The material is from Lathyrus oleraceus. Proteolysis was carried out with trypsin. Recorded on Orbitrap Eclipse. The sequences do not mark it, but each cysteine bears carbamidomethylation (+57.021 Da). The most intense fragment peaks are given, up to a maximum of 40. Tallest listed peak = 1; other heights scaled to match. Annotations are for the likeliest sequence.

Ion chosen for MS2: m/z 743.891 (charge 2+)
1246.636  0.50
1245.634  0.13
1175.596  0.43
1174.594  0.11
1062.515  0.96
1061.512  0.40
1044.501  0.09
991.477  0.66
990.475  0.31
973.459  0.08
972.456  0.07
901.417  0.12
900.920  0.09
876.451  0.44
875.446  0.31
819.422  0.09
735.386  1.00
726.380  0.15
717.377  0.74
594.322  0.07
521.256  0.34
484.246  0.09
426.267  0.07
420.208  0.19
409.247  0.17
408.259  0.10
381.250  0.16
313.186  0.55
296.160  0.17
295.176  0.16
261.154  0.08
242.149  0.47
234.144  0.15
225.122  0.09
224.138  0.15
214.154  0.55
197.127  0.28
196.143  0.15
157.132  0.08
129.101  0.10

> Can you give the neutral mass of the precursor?
From (m/z − 1.00728) × 2 we get 1485.767 Da.

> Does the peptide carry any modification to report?
No modification to report.

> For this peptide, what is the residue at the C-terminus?
Lysine (K)

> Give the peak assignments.
- 234.144: y2 +SK
- 420.208: y4 +GE
- 521.256: y5 +T
- 717.377: y7 +PV
- 875.446: y9 +GT
- 990.475: y10 +D
- 1061.512: y11 +A
- 1174.594: y12 +L
- 1245.634: y13 +A
- 242.149: b2 +QL
- 313.186: b3 +A
- 426.267: b4 +L
- 129.101: y1-H2O
- 972.456: y10-H2O
- 973.459: y10-NH3
- 224.138: b2-H2O
- 225.122: b2-NH3
- 295.176: b3-H2O
- 296.160: b3-NH3
- 408.259: b4-H2O
- 409.247: b4-NH3
- 594.322: b6-H2O
- 214.154: a2
- 735.386: precursor-NH3++
- 197.127: internal PV

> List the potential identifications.
QLALADGTPVTGESK
Chance of being right: 99%

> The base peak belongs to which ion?
The signal at m/z 735.386 is annotated precursor-NH3++: the whole peptide after loss of ammonia.

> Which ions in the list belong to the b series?
b2, b3 and b4.

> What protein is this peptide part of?
Acyl carrier protein (KIW84_015040, A0A9D5BPF8, Pisum sativum), residues 71 to 85.

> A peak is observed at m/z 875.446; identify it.
At m/z 875.446: y9, corresponding to the last 9 residues (GTPVTGESK), charge 1+.